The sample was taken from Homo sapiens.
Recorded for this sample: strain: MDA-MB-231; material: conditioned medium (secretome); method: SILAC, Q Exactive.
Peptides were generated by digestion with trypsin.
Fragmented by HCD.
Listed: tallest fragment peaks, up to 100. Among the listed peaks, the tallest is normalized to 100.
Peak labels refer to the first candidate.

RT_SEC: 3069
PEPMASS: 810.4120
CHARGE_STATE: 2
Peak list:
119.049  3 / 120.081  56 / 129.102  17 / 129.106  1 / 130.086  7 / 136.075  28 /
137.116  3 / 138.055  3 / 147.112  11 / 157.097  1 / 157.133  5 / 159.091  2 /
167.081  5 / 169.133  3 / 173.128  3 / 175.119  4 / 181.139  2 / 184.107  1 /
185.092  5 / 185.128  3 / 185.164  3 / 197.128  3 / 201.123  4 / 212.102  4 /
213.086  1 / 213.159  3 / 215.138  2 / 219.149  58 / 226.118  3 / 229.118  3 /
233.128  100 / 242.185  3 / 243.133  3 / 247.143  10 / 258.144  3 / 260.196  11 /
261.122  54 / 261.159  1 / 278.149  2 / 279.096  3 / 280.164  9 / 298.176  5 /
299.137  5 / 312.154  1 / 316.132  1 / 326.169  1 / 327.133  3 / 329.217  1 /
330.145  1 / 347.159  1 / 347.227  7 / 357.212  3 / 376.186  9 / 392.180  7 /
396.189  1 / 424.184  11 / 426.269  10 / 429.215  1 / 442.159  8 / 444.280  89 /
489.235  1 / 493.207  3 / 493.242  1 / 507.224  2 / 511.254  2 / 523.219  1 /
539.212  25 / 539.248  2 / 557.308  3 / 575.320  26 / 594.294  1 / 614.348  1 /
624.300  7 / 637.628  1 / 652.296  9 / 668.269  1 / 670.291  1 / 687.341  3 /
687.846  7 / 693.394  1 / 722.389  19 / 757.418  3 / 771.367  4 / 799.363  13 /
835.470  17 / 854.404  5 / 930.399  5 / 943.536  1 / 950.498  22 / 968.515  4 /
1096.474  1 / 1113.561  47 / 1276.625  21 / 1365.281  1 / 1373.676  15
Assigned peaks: 147.11: y1 +K; 260.20: y2 +L; 347.23: y3 +S; 444.28: y4 +P; 575.32: y5 +M; 722.39: y6 +F; 835.47: y7 +L; 950.50: y8 +D; 1113.56: y9 +Y; 1276.63: y10 +Y; 1373.68: y11 +P; 687.34: y11^2; 247.14: b2 +FV; 129.10: y1-H2O; 130.09: y1-NH3; 242.19: y2-H2O; 329.22: y3-H2O; 426.27: y4-H2O; 557.31: y5-H2O; 219.15: a2; 157.10: int PS-CO; 167.08: int PS-H2O; 169.13: int VP-CO; 173.13: int SL-CO; 185.09: int PS; 197.13: int VP; 201.12: int SL; 229.12: int DL; 233.13: int PY-CO; 261.12: int PY; 261.16: int LF; 279.10: int YD; 280.16: int PSL-H2O; 298.18: int PSL; 299.14: int YY-CO; 316.13: int MPS; 327.13: int YY; 376.19: int DLF; 392.18: int YDL; 424.18: int PYY; 429.22: int MPSL; 442.16: int YYD; 507.22: int DLFM; 539.21: int PYYD; 539.25: int YDLF; 652.30: int PYYDL; 799.36: int PYYDLF; 120.08: imm. F; 136.08: imm. Y
Likeliest peptide: FVPYYDLFMPSLK
P(correct): 0.70
Alternative assignments: FVPYYDIFMPSLK, 0.30
Mass alone cannot separate the I and L versions.